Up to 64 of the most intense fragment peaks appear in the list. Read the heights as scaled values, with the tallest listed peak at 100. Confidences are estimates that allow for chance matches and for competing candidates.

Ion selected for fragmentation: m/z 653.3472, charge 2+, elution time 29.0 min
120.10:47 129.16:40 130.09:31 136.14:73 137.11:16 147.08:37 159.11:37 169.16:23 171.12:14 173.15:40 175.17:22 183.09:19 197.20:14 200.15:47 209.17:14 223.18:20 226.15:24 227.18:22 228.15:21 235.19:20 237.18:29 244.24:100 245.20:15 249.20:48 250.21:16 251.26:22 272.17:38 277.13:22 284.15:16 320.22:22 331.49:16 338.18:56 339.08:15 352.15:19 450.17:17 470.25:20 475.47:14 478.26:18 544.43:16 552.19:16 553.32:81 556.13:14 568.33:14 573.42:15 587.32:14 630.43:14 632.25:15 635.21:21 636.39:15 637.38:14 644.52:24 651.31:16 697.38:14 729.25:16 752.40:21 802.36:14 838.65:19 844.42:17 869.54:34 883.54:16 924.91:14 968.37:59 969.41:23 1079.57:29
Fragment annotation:
y1	147.08
y2	244.24
y4	478.26
y7	869.54
y8	968.37
y9++	553.32
b3	338.18
b5	552.19
y1-H2O	129.16
y2-H2O	226.15
b2-H2O	183.09
b3-H2O	320.22
a2	173.15
precursor-H2O++	644.52
immonium F	120.10
immonium Y	136.14
y8 isotope	969.41
Best match: SIHVDIYSFPK
How sure: 99%
Molecular formula: C62H92N14O17
Monoisotopic mass: 1304.6765 Da
Share of listed intensity explained: 43%
Cleavages seen: 7 of 10
Residues the ladder does not order: S1-I2, I6-Y7, S8-F9

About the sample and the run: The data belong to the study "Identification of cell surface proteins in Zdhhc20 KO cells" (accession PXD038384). Organism(s): Mus musculus. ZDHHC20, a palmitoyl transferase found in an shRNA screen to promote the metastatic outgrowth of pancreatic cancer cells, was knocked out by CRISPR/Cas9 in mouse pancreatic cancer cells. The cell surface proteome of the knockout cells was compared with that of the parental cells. The proteins had been digested by trypsin. MS2 spectra: HCD, acquired on Orbitrap Fusion Lumos. Fragment masses are of low resolution, good to about 0.5 m/z.